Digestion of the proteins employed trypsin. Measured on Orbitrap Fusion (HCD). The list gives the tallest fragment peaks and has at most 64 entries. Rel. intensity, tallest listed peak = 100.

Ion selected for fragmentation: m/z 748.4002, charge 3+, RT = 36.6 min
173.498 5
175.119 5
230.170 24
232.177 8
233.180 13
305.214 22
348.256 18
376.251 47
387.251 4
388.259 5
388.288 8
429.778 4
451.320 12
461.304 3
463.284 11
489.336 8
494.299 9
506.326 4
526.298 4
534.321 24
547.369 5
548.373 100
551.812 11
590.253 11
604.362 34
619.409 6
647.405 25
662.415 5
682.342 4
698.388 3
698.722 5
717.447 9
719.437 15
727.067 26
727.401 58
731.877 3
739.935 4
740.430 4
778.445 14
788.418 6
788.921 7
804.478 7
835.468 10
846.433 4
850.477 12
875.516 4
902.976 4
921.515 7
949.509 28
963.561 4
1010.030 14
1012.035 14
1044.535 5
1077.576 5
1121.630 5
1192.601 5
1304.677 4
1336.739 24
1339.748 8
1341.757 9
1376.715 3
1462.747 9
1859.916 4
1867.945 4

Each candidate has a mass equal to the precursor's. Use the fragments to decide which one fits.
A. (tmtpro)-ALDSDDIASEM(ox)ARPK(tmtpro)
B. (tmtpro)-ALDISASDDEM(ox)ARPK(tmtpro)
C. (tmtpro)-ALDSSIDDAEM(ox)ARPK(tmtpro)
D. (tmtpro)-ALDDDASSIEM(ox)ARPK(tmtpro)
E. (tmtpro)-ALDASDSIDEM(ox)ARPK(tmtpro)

B

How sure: very strong
Explained peaks: 305.214 (tag ion); 348.256 (a1); 376.251 (b1); 388.259 (y4++); 451.320 (y1); 489.336 (b2); 494.299 (y6-CH4SO++); 526.298 (y6++); 548.373 (y2); 604.362 (b3); 717.447 (b4); 727.067 (parent-CH4SO+++); 727.401 (parent-CH4SO+++ iso1); 804.478 (b5); 875.516 (b6); 1077.576 (b8); 1192.601 (b9); 1304.677 (y9-CH4SO); 1462.747 (y11-CH4SO); 1867.945 (y14)